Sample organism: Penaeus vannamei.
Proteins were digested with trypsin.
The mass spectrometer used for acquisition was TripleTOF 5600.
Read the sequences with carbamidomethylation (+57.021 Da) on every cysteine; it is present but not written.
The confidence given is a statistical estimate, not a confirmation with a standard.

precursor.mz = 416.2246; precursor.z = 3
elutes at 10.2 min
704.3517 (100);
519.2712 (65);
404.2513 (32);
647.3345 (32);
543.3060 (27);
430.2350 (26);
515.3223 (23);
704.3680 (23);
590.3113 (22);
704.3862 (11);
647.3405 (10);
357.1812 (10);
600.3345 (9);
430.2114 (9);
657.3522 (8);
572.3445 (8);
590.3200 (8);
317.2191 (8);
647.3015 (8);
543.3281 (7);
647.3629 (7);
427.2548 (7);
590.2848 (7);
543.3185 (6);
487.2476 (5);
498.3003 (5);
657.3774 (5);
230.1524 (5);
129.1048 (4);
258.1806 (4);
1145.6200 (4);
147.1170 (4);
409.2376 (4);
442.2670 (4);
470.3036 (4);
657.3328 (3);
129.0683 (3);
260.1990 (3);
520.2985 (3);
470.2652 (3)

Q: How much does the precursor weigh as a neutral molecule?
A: It comes to 1245.652 Da, via (m/z − 1.00728) × 3.

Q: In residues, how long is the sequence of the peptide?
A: It has 13 residues.

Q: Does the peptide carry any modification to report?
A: No, nothing to report.

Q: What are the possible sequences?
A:
1. TKEALGGADSGLK 99%

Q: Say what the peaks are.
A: 129.0683 int(GA); 129.1048 y1-H2O; 147.1170 y1; 230.1524 b2; 260.1990 y2; 317.2191 y3; 404.2513 y4; 409.2376 y9++; 430.2350 b4; 442.2670 int(KEAL); 515.3223 a5; 519.2712 y5; 543.3185 b5; 572.3445 a6; 590.3113 y6; 600.3345 b6; 647.3345 y7; 657.3522 b7; 704.3517 y8; 1145.6200 y12